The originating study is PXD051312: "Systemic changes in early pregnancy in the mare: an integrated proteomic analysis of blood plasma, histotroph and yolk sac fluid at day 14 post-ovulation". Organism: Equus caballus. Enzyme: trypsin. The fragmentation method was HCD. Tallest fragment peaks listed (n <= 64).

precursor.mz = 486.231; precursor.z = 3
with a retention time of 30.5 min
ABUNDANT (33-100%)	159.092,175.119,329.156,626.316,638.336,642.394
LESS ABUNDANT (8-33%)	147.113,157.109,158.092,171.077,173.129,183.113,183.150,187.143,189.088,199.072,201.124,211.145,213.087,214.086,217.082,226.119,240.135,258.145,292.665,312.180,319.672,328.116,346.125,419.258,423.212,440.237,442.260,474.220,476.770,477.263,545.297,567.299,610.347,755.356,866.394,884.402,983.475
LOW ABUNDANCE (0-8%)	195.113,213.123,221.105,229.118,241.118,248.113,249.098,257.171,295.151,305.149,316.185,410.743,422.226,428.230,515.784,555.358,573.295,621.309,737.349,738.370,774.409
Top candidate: KESEVEEWQHR
Match confidence: firm
Other possibilities: none found
Modifications: none; Theoretical neutral mass: 1455.6743 Da; Backbone bonds with an ion: 8 of 10; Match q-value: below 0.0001; Taxon: Equus caballus; Measured neutral mass: 1455.671 Da
Annotation: 175.12 (y1); 312.18 (y2); 440.24 (y3); 626.32 (y4); 755.36 (y5); 884.40 (y6); 983.48 (y7); 258.15 (b2); 474.22 (b4); 157.11 (y1-H2O); 158.09 (y1-NH3); 295.15 (y2-NH3); 422.23 (y3-H2O); 423.21 (y3-NH3); 305.15 (y4-NH3 2+); 737.35 (y5-H2O); 866.39 (y6-H2O); 240.14 (b2-H2O); 241.12 (b2-NH3); 189.09 (int(ES-CO)); 199.07 (int(ES-H2O)); 201.12 (int(EV-CO)); 217.08 (int(ES)); 229.12 (int(EV)); 328.12 (int(ESE-H2O)); 346.13 (int(ESE)); 159.09 (immonium W)